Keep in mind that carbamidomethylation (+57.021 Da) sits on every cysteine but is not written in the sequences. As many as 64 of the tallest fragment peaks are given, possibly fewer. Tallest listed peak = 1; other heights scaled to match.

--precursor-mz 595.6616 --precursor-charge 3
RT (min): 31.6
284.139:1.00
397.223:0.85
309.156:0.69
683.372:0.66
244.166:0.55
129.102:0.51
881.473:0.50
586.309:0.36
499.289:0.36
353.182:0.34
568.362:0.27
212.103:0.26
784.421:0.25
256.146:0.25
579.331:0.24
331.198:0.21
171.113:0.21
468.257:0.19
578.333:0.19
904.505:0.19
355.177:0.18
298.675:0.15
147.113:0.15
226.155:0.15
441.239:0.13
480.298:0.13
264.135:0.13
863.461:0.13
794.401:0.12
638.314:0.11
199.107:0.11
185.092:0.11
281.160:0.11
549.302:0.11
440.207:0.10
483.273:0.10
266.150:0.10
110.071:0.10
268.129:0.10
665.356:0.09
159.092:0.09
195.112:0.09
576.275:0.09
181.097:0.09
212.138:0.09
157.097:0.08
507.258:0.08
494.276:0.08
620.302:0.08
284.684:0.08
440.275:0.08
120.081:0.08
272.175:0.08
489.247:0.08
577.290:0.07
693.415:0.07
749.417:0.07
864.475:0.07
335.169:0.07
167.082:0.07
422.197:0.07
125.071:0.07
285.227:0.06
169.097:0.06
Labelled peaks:
y1 147.113
y2 244.166
y3 331.198
y5 499.289
y6^2 298.675
y7 683.372
y8 784.421
y9 881.473
y9^2 441.239
b4 483.273
b6 693.415
b8 904.505
y1-18 129.102
y2-18 226.155
y3-18^2 157.097
y6-18 578.333
y7-18 665.356
y9-18 863.461
b5-17 579.331
internal-PPA 266.150
internal-PPN 309.156
internal-SPPA 353.182
internal-APW 355.177
internal-PWI 397.223
internal-PWIP 494.276
internal-PPNPT 507.258
immonium W 159.092
Top candidate: KAPWIPPNPTSPPASPK
Conf.: 99%
Monoisotopic mass: 1783.9621 Da; Precursor error: +0.5 ppm; Matched intensity: 58%; Precursor neutral mass: 1783.963 Da; Residues the ladder does not order: K1-W4, I5-P6, P7-N8, P13-A14

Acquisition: Peptides were fragmented with HCD. Origin: chemical peptide synthesis.